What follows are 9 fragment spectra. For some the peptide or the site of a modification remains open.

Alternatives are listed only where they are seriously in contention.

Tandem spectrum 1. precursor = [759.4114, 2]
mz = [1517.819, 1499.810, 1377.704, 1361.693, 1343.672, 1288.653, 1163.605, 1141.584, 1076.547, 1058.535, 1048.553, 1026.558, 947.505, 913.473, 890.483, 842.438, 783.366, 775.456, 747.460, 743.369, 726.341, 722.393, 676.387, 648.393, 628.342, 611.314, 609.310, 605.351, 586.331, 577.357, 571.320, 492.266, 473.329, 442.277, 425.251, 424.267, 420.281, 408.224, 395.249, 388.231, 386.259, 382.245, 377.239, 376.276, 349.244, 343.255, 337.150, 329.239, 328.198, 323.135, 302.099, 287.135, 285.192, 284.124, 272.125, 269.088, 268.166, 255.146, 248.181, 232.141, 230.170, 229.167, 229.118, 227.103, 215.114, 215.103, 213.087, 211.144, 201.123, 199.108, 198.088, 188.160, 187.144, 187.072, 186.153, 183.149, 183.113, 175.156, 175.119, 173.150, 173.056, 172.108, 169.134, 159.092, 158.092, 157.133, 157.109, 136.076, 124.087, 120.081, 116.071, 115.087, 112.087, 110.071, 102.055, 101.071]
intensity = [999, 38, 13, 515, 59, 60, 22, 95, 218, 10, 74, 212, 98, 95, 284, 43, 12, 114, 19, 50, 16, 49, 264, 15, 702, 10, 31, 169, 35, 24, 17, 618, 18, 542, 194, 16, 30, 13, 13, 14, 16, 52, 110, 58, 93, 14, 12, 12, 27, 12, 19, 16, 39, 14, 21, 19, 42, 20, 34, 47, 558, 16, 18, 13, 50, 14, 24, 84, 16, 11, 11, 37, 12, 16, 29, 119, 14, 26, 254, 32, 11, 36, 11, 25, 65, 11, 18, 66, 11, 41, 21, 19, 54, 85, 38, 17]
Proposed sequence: (tmt)-FEVLNDELPGR
Probability correct: 40%
Alternatives: (tmt)-EFVLNDELPGR, probability 20%; (tmt)-EFVLNDEPLGR, probability 15%; something unlisted, probability 25%
Observed mass: 1516.808 Da
Peak labels under the best match: 102.06 (Imm-E), 112.09 (Imm-R-17), 120.08 (Imm-F), 157.11 (y1-18), 158.09 (y1-17), 175.12 (y1), 215.11 (y2-17), 230.17 (intact tag), 232.14 (y2), 268.17 (internal-LPG), 349.24 (a1), 377.24 (b1), 424.27 (y4-18), 425.25 (y4-17), 442.28 (y4), 571.32 (y5), 577.36 (a3), 605.35 (b3), 783.37 (y7-17), 913.47 (y8), 947.51 (b6), 1048.55 (a7), 1058.54 (b7-18), 1076.55 (b7), 1141.58 (y10), 1517.82 (p)

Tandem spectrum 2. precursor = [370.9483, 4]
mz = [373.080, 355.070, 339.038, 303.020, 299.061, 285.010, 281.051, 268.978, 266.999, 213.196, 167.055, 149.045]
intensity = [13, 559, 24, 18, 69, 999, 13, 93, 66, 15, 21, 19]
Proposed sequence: (tmt)-SEHSHSTTLPR
Probability correct: 60%
Alternatives: something unlisted, probability 40%
Observed mass: 1479.764 Da
Peak labels: -

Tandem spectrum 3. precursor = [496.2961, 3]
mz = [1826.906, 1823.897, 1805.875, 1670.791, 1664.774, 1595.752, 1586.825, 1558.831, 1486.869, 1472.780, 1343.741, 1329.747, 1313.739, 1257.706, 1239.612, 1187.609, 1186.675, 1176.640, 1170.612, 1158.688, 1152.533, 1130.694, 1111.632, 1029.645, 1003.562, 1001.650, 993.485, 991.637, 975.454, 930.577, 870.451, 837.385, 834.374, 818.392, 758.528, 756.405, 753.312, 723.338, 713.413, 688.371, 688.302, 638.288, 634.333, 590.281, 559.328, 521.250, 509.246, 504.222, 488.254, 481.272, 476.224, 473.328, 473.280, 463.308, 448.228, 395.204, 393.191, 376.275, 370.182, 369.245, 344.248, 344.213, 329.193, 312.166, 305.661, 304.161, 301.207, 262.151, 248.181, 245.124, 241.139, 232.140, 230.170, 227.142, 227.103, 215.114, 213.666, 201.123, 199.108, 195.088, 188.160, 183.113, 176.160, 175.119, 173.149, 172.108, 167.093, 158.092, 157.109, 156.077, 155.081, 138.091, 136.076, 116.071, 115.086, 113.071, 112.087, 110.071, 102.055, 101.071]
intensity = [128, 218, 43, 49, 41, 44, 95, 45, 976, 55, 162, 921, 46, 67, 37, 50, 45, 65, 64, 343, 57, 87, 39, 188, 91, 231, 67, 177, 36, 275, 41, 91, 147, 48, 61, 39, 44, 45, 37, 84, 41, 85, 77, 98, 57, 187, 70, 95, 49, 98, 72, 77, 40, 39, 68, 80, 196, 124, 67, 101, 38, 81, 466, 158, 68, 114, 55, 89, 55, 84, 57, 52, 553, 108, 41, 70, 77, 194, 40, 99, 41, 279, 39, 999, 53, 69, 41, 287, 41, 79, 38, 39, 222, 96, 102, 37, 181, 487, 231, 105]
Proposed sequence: (tmt)-AK(tmt)GASGVEPGR
Probability correct: 99%
Mods: a TMT 6/10/11-plex tag on the N-terminus and a TMT 6/10/11-plex tag on K2 | Calculated monoisotopic mass: 1485.8669 Da | Share of listed intensity explained: 40% | Observed mass: 1485.866 Da
Peak labels: 102.06 (Imm-E), 112.09 (Imm-R-17), 157.11 (y1-18), 158.09 (y1-17), 175.12 (y1), 215.11 (y2-17), 230.17 (intact tag), 232.14 (y2), 301.21 (b1), 312.17 (y3-17), 329.19 (y3), 930.58 (b6), 1001.65 (a7), 1029.65 (b7), 1130.69 (a8), 1158.69 (b8), 1186.68 (y10), 1486.87 (p)

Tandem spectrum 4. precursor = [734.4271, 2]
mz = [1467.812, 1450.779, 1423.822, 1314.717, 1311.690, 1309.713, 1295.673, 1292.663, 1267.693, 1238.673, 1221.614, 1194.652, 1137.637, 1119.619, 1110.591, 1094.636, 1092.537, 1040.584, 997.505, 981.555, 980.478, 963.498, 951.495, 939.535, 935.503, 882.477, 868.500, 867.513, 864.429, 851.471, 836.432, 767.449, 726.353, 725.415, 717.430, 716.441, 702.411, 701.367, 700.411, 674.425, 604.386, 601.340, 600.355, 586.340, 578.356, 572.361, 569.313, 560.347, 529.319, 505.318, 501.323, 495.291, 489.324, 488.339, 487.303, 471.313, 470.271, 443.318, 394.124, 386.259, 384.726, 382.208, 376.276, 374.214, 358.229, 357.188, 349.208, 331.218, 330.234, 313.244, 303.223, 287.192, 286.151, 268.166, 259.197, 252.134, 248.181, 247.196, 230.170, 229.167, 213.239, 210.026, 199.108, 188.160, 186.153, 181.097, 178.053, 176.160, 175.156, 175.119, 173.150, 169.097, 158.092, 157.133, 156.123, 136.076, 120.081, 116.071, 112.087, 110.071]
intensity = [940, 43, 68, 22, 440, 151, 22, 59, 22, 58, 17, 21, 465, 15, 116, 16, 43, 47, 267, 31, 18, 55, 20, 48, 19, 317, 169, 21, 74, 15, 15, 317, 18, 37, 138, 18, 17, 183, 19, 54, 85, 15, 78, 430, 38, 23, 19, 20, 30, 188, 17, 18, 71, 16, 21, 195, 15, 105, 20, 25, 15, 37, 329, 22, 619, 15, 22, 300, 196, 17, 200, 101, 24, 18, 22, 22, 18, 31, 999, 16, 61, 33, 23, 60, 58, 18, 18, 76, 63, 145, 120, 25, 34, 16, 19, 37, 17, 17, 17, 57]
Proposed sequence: (tmt)-TPTAPAVNLAGAR
Probability correct: 99%
Mods: a TMT 6/10/11-plex tag on the N-terminus | Calculated monoisotopic mass: 1466.8408 Da | Share of listed intensity explained: 29% | Observed mass: 1466.840 Da
Peak labels: 112.09 (Imm-R-17), 158.09 (y1-17), 175.12 (y1), 230.17 (intact tag), 286.15 (y3-17), 303.22 (a1), 331.22 (b1), 357.19 (y4-17), 374.21 (y4), 470.27 (y10(2+)), 487.30 (y5), 501.32 (a3), 529.32 (b3), 572.36 (a4), 600.36 (b4), 601.34 (y6), 700.41 (y7), 725.42 (p-18(2+)), 851.47 (y9-17), 867.51 (b7), 868.50 (y9), 939.54 (y10), 981.56 (b8), 1040.58 (y11), 1094.64 (b9), 1119.62 (y12-18), 1137.64 (y12)

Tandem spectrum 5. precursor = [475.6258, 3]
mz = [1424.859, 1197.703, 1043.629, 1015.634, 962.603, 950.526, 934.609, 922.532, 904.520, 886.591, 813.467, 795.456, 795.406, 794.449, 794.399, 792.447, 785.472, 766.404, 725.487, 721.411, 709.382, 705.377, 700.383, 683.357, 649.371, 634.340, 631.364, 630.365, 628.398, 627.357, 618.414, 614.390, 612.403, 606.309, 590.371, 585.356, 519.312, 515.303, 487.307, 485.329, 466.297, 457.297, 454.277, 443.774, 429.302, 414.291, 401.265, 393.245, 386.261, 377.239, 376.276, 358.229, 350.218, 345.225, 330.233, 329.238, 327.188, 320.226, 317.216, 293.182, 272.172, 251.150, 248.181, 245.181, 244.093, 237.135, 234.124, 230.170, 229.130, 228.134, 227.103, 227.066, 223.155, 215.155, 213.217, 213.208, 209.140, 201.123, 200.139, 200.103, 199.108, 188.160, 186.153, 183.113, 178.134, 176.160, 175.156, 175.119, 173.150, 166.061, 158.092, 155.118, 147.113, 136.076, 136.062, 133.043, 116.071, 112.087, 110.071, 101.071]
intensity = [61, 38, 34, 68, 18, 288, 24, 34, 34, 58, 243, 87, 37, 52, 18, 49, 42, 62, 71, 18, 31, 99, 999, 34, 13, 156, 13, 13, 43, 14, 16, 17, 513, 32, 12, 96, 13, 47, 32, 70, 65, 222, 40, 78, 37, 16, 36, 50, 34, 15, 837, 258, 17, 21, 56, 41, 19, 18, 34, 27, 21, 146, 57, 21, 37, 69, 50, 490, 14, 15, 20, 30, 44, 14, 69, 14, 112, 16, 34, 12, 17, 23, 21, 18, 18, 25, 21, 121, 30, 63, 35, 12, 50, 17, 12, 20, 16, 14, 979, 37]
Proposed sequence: (tmt)-QVQDLHVK(tmt)
Probability correct: 99%
Mods: a TMT 6/10/11-plex tag on the N-terminus and a TMT 6/10/11-plex tag on K8 | Calculated monoisotopic mass: 1423.8553 Da | Share of listed intensity explained: 70% | Observed mass: 1423.856 Da
Peak labels: 101.07 (Imm-Q), 110.07 (Imm-H), 200.14 (internal-VQ-28), 209.14 (internal-HV-28), 223.16 (internal-LH-28), 228.13 (internal-VQ), 230.17 (intact tag), 237.14 (internal-HV), 244.09 (internal-QD), 251.15 (internal-LH), 330.23 (a1), 350.22 (internal-LHV), 358.23 (b1), 376.28 (y1), 429.30 (a2), 457.30 (b2), 585.36 (b3), 612.40 (y3), 683.36 (b4-17), 700.38 (b4), 725.49 (y4), 785.47 (a5), 795.46 (b5-18), 813.47 (b5), 922.53 (a6), 950.53 (b6), 1424.86 (p)

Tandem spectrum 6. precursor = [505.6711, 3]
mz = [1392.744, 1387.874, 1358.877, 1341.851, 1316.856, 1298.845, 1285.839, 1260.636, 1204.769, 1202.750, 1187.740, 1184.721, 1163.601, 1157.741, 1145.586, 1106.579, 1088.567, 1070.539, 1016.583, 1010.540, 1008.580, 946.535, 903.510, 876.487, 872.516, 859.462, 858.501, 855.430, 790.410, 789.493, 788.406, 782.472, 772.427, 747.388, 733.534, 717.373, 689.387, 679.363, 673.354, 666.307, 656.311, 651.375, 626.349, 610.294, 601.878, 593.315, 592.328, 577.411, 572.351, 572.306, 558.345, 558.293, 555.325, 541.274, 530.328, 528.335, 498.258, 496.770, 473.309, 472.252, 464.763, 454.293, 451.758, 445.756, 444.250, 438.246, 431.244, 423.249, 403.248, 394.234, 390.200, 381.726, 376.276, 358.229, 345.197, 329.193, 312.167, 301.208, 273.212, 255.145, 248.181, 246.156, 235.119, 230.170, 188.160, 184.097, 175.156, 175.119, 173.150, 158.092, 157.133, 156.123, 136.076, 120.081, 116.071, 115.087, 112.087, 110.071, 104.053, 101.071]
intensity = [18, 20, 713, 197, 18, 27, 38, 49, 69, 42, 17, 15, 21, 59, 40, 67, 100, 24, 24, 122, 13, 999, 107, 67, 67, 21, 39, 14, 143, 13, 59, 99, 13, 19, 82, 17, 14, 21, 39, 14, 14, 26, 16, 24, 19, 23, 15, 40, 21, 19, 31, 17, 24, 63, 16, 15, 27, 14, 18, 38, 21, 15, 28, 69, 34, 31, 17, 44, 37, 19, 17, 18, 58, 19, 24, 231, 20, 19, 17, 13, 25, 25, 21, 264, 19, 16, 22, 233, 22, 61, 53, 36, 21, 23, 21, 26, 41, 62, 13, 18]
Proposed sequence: (tmt)-ALRDPK(tmt)K(tmt)
Probability correct: 90%
Mods: a TMT 6/10/11-plex tag on the N-terminus, a TMT 6/10/11-plex tag on K6 and a TMT 6/10/11-plex tag on K7 | Calculated monoisotopic mass: 1513.9913 Da | Share of listed intensity explained: 10% | Observed mass: 1513.991 Da
Peak labels: 112.09 (Imm-R-17), 230.17 (intact tag), 273.21 (a1), 301.21 (b1), 376.28 (y1), 473.31 (y4(2+)), 733.53 (y2), 782.47 (b5)

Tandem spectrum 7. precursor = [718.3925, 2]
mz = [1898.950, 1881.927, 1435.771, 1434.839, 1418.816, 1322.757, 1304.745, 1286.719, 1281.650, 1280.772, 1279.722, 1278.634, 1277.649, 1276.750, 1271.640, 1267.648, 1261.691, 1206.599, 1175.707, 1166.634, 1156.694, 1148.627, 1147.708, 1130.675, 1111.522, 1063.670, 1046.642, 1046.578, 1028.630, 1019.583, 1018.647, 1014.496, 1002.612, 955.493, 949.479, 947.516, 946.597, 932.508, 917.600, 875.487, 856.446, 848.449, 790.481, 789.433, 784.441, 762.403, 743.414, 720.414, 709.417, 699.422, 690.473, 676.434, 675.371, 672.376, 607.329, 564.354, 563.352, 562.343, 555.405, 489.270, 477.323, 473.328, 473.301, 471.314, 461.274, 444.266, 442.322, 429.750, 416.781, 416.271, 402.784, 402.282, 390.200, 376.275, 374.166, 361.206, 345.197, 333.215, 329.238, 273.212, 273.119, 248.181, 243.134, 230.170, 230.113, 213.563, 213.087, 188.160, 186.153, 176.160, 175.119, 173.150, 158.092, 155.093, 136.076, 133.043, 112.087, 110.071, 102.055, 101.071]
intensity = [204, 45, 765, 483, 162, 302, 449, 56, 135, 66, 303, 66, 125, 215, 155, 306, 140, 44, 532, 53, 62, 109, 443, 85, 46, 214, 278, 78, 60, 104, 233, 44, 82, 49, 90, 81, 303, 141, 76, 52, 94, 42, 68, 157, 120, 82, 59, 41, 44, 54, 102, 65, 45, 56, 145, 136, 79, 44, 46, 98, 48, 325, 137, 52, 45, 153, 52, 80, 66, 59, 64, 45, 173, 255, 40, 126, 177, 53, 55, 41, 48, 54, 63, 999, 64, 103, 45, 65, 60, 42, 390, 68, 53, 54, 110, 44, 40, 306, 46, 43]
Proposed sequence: (tmt)-C(cam)VVSSLGITDR
Probability correct: 90%
Mods: a TMT 6/10/11-plex tag on the N-terminus and carbamidomethylation on C1 | Calculated monoisotopic mass: 1434.7704 Da | Share of listed intensity explained: 24% | Observed mass: 1434.770 Da
Peak labels: 112.09 (Imm-R-17), 133.04 (Imm-C(cam)), 158.09 (y1-17), 175.12 (y1), 230.17 (intact tag), 273.12 (y2-17), 374.17 (y3-17), 390.20 (b1), 461.27 (a2), 489.27 (b2), 675.37 (b4), 762.40 (b5), 848.45 (y8), 875.49 (b6), 932.51 (b7), 947.52 (y9), 1046.58 (y10), 1435.77 (p)

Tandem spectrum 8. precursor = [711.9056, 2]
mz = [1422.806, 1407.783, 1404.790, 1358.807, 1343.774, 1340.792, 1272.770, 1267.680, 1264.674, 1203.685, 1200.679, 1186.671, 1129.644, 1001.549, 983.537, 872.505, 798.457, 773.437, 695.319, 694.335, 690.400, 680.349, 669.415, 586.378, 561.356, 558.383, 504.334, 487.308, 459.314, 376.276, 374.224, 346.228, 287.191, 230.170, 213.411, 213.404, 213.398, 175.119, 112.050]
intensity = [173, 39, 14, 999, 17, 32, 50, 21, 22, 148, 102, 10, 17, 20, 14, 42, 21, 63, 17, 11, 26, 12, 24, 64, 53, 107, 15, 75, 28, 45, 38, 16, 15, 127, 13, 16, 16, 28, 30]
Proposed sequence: (tmt)-GSLVM(ox)EGQK(tmt)
Probability correct: 90%
Mods: a TMT 6/10/11-plex tag on the N-terminus, oxidation on M5 and a TMT 6/10/11-plex tag on K9 | Calculated monoisotopic mass: 1421.7954 Da | Share of listed intensity explained: 37% | Observed mass: 1421.797 Da
Peak labels: 230.17 (intact tag), 287.19 (b1), 346.23 (a2), 374.22 (b2), 376.28 (y1), 459.31 (a3), 487.31 (b3), 504.33 (y2), 558.38 (a4), 561.36 (y3), 586.38 (b4), 669.42 (b5-64), 690.40 (y4), 773.44 (y5-64), 798.46 (b6-64), 872.51 (y6-64), 983.54 (b8-64), 1422.81 (p)

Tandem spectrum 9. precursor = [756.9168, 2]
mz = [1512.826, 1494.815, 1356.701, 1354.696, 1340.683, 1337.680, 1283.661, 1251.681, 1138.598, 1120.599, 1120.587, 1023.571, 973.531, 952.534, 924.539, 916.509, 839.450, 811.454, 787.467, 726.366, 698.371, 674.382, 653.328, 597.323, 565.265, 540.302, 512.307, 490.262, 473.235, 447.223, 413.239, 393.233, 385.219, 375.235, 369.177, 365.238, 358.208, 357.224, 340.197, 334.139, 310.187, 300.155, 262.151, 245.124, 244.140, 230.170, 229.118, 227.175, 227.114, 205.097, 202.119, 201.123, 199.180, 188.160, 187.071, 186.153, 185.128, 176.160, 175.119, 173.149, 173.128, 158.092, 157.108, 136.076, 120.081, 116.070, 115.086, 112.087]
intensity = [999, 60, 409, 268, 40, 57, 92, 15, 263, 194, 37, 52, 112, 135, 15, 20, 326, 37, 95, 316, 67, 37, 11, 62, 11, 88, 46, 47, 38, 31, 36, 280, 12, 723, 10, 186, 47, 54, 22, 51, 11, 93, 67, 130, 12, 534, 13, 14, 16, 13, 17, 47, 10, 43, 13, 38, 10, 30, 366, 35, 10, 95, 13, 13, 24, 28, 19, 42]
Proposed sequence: (tmt)-YFGELLADLSR
Probability correct: 99%
Mods: a TMT 6/10/11-plex tag on the N-terminus | Calculated monoisotopic mass: 1511.8187 Da | Share of listed intensity explained: 83% | Observed mass: 1511.819 Da
Peak labels: 112.09 (Imm-R-17), 120.08 (Imm-F), 136.08 (Imm-Y), 157.11 (y1-18), 158.09 (y1-17), 173.13 (internal-LS-28), 175.12 (y1), 185.13 (internal-LA), 187.07 (internal-GE), 199.18 (internal-LL-28), 201.12 (internal-LS), 205.10 (internal-FG), 227.18 (internal-LL), 229.12 (internal-DL), 230.17 (intact tag), 244.14 (y2-18), 245.12 (y2-17), 262.15 (y2), 300.16 (internal-GEL), 334.14 (internal-FGE), 357.22 (y3-18), 358.21 (y3-17), 365.24 (a1), 375.24 (y3), 393.23 (b1), 413.24 (internal-GELL), 447.22 (internal-FGEL), 473.24 (y4-17), 490.26 (y4), 512.31 (a2), 540.30 (b2), 597.32 (b3), 674.38 (y6), 698.37 (a4), 726.37 (b4), 787.47 (y7), 811.45 (a5), 839.45 (b5), 916.51 (y8), 924.54 (a6), 952.53 (b6), 973.53 (y9), 1023.57 (b7), 1120.59 (b8-18), 1120.60 (y10), 1138.60 (b8), 1251.68 (b9), 1512.83 (p)

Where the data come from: Sample origin: Homo sapiens. Cleaved with trypsin. Data were collected on Q Exactive HF-X. Peaks come from MaxQuant's processed lists, in which most multiply charged fragments are given as 1+.